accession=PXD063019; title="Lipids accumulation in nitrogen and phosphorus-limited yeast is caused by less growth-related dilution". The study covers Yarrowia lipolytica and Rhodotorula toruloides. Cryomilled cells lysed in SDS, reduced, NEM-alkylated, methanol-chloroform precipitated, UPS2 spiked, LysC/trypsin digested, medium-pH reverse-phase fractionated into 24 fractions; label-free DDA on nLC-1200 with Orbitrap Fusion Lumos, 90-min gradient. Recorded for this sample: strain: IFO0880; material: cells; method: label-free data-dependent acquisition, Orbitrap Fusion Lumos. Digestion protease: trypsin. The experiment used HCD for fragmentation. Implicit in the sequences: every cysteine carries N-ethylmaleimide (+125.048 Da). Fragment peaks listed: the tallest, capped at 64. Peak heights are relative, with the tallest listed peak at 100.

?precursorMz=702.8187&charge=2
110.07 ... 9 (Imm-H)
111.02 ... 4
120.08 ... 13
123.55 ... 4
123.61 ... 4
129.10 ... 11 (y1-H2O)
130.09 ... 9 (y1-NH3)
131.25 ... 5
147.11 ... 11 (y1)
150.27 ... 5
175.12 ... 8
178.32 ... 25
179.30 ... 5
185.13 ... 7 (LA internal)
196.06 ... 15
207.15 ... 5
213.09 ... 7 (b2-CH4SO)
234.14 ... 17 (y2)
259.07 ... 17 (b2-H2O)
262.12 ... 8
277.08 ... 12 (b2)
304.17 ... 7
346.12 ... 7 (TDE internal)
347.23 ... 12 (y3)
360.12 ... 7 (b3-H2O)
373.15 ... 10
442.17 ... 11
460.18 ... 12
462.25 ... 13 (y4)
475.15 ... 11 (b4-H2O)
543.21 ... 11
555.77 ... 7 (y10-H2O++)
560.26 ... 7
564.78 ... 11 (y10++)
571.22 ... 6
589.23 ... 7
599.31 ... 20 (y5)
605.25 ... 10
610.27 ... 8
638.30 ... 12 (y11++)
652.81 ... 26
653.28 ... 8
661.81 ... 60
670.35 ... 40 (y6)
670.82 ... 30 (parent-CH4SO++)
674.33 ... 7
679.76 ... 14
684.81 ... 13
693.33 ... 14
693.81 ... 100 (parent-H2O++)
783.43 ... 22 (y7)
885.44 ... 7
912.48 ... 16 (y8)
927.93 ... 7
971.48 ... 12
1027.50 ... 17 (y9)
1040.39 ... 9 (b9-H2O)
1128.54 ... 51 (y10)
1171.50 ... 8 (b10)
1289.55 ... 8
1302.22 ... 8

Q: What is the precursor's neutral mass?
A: The calculation (m/z − 1.00728) × 2 returns 1403.623 Da.

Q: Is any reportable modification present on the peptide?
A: Yes, the peptide is modified: oxidation on M2.

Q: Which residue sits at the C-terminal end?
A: K = lysine.

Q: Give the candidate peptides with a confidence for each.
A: EM(+15.99)TDELAHDLSK, probability 99%

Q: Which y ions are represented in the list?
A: y1, y2, y3, y4, y5, y6, y7, y8, y9, y10 and y11.

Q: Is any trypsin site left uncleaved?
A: There are none.

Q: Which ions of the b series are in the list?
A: b2 and b10.